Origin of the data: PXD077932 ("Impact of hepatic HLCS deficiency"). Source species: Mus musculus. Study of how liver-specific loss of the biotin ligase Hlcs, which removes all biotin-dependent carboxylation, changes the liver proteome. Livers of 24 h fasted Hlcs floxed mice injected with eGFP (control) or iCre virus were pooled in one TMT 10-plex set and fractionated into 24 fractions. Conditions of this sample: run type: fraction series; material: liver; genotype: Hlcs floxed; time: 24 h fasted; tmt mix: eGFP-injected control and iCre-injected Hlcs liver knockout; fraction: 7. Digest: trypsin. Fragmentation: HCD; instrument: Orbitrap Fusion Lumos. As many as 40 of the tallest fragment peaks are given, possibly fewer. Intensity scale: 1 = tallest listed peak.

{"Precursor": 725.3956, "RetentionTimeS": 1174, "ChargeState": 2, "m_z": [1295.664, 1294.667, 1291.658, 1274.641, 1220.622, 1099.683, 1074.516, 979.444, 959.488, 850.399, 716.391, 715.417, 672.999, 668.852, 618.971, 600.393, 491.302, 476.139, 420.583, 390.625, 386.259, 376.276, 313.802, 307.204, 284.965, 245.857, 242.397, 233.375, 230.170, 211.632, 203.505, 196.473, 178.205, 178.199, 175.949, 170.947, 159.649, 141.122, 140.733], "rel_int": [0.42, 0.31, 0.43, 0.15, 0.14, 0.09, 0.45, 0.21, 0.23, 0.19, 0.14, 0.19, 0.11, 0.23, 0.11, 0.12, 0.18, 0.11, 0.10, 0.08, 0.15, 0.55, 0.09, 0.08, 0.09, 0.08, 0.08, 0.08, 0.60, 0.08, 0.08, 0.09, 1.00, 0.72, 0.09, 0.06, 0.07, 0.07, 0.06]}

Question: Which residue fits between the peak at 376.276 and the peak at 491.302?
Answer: Measured gap 115.026 versus residue mass 115.027: a match to aspartate (D).

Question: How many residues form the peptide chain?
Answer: It has 8 residues.

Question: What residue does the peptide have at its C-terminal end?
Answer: K, that is, lysine.

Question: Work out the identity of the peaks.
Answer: 376.276 (y1+ +K[+229.1629]) | 491.302 (y2+ +D) | 850.399 (y5+ +DED) | 979.444 (y6+ +E) | 668.852 (y7++ +K[+229.1629]) | 600.393 (b3+ +IK[+229.1629]E) | 715.417 (b4+ +D) | 959.488 (b6+ +ED) | 1074.516 (b7+ +D) | 716.391 (parent-H2O++) | 230.170 (tag ion)

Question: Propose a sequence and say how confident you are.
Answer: IK[+229.1629]EDEDDK[+229.1629] (confident)

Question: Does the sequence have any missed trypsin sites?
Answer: 1, located after K2.

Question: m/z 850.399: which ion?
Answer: The peak at m/z 850.399 belongs to y5+, i.e. the last 5 residues (DEDDK), charge 1+.